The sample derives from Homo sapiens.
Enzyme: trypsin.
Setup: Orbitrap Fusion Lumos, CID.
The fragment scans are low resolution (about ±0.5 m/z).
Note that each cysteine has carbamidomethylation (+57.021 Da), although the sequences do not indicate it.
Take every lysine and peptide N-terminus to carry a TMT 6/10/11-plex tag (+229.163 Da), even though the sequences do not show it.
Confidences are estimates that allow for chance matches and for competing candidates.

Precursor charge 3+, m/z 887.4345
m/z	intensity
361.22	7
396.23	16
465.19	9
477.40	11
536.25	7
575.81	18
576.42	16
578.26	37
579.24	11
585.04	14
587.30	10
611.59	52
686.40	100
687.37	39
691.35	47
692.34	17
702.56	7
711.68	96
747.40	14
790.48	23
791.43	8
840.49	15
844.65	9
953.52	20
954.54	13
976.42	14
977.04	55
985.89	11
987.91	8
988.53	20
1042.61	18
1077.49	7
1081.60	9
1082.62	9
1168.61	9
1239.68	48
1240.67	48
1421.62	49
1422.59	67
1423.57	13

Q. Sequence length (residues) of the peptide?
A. 21 residues.

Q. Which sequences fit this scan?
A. MPEVPGLQSAPSCWTVLCQDR (99%)

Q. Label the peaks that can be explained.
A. 578.26 = y4 | 691.35 = y5 | 1077.49 = y8 | 1421.62 = y11 | 711.68 = y11^2+ | 987.91 = y17^2+ | 361.22 = b1 | 587.30 = b3 | 686.40 = b4 | 840.49 = b6 | 953.52 = b7 | 477.40 = b7^2+ | 1081.60 = b8 | 1168.61 = b9 | 585.04 = b9^2+ | 1239.68 = b10 | 985.89 = b16^2+ | 702.56 = y11-18^2+ | 611.59 = b10-18^2+ | 976.42 = b16-18^2+ | 790.48 = y6 or y13^2+ | 579.24 = y4 M+1 | 687.37 = b4 M+1 | 692.34 = y5 M+1 | 954.54 = b7 M+1